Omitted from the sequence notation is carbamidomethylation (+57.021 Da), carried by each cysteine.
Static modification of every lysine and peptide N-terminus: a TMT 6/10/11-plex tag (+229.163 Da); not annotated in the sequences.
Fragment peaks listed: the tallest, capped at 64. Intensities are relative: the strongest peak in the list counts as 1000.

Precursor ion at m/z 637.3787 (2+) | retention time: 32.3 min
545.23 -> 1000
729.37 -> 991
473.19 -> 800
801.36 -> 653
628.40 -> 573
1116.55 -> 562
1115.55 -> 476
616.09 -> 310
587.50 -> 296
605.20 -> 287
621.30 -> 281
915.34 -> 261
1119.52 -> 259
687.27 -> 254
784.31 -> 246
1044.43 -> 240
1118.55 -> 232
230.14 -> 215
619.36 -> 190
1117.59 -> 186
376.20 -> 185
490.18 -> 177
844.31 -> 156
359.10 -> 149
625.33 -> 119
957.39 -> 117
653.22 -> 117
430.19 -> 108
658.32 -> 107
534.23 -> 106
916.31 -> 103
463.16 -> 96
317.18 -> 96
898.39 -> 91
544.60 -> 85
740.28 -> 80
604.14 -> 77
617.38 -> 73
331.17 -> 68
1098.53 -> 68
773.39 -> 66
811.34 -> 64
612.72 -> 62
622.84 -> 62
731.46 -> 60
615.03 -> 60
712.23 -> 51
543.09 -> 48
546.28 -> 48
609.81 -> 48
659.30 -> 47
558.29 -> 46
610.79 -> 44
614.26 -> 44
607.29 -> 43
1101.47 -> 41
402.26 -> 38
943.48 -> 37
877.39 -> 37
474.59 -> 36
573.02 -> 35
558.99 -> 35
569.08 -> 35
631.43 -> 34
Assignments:
545.23  b3
729.37  y5
473.19  y2
801.36  b6
628.40  precursor-H2O++
687.27  b5
784.31  b6-NH3
376.20  y1
844.31  y6
359.10  y1-NH3
957.39  y7
430.19  b2
658.32  y4
317.18  b1
898.39  b7
773.39  a6
546.28  b3 isotope
402.26  a2
Rank 1: SLDAANPK 0.99
Modifications: only the fixed ones; Error: -1.2 ppm; Cleavages seen: 7 of 7; Measured neutral mass: 1272.743 Da; Order not fixed by the main ion series: none

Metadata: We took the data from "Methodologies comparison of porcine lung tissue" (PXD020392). In terms of species, the sample is from Sus scrofa domesticus. Conditions of this sample: material: lung tissue; tmt mix: control and hydrogen sulfide inhalation lung samples; fraction: fraction 4. Protease for the digest: trypsin. Note that the data were acquired on Orbitrap Fusion Lumos with CID fragmentation. Expect fragment mass errors of up to 0.5 m/z.